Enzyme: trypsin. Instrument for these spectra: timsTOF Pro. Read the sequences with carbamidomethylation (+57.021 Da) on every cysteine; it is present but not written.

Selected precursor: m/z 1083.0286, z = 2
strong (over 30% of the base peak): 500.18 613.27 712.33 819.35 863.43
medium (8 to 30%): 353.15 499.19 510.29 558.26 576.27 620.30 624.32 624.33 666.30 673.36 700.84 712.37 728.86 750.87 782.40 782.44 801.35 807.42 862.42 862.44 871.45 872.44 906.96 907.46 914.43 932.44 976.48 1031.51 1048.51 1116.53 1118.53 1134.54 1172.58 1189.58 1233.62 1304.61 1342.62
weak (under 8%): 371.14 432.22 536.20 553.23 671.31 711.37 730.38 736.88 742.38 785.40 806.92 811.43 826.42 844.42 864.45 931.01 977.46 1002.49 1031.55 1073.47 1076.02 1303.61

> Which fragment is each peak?
y3 +YGN 353.15, y5 +EA 553.23, y6 +L 666.30, y8 +PV 862.44, y9 +N 976.48, y11 +SA 1134.54, y12 +V 1233.62, b5 576.27, b7 +DQ 819.35, b8 +I 932.44, b9 +V 1031.51, b10 +S 1118.53, b11 +A 1189.58, b12 +N 1303.61, y5-17 536.20, y8-18 844.42, y11-18 1116.53, b5-18 558.26, b7-18 801.35, b8-18 914.43, internal-PVLEA 510.29, internal-PVLEAY 673.36, b12 M+1 1304.61

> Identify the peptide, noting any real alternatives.
  TMTLEDQIVSANPVLEAYGN (high)

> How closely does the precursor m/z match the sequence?
The calculated m/z is 1083.0252, so the error is +3.2 ppm.

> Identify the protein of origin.
Myosin heavy chain (EDS130_LOCUS12759, A0A814DMT6, Adineta ricciae), residues 357 to 376 (shared; other genes: 35).

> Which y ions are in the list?
y3, y5, y6, y8, y9, y11 and y12.

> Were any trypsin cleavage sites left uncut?
Zero missed sites.